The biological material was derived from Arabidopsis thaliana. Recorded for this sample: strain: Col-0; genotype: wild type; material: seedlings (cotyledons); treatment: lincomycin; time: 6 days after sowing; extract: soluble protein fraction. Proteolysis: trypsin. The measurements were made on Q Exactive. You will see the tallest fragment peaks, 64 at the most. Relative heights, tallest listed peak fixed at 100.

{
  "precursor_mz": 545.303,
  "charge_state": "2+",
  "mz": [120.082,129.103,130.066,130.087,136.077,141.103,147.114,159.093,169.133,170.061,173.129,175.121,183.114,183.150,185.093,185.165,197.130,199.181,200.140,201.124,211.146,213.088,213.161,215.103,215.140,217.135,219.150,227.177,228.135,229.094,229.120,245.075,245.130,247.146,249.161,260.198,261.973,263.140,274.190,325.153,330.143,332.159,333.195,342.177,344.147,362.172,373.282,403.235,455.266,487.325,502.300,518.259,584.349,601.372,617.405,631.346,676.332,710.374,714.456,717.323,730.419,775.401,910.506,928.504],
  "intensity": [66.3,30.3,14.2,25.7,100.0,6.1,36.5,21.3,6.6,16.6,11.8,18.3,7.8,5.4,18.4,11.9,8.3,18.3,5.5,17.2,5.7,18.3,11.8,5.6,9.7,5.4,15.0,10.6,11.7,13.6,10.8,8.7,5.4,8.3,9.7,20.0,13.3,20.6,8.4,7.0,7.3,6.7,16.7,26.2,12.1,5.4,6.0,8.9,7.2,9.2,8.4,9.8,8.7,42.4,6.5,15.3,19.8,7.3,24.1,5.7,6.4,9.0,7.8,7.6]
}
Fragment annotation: immonium Y at 136.077, y5 at 601.372, y1 at 147.114, y1-H2O at 129.103, internal LNN at 342.177, y1-NH3 at 130.087, y6 at 714.456, y2 at 260.198, a2 at 185.093, b2 at 213.088, y4 at 487.325, y5-NH3 at 584.349, internal LNNL at 455.266, y3 at 373.282, b6 at 717.323
Peptide candidates:
1) [-17.0265]-QTYLNNLLK | very strong
Molecular formula: C50H80N12O15; Backbone bonds with an ion: 7 of 8; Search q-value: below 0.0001; Neutral mass: 1088.591 Da; Order not fixed by the main ion series: Q1-T2